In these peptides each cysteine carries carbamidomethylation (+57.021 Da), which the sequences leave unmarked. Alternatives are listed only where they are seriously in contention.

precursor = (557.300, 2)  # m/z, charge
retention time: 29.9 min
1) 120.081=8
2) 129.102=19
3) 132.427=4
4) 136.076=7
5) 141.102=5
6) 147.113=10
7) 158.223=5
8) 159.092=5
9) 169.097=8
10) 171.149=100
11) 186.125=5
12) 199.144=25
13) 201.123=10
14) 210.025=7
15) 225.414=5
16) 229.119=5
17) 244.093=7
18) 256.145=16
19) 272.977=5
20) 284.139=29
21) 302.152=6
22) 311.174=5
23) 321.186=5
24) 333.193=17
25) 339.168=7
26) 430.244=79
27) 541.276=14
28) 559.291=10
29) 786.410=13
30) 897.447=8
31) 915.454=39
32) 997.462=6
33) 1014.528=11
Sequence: VVENLEPWK
Reliability: 99%
Runners-up: none in contention
PTMs: none
Bond coverage: 7 of 8
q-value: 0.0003
Peak identities: 129.102: y1-H2O | 147.113: y1 | 159.092: immonium W | 171.149: a2 | 199.144: b2 | 201.123: internal VE-CO | 229.119: internal VE | 244.093: internal EN | 256.145: internal PW-CO | 284.139: internal PW | 333.193: y2 | 430.244: y3 | 541.276: y4-H2O | 559.291: y4 | 786.410: y6 | 897.447: y7-H2O | 915.454: y7 | 1014.528: y8

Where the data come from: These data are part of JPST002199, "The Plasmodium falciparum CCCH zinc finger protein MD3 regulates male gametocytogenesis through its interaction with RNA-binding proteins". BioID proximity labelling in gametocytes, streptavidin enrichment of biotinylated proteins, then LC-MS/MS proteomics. The sample: organism: Plasmodium falciparum. The enzyme used for digestion was trypsin. Fragmentation by HCD.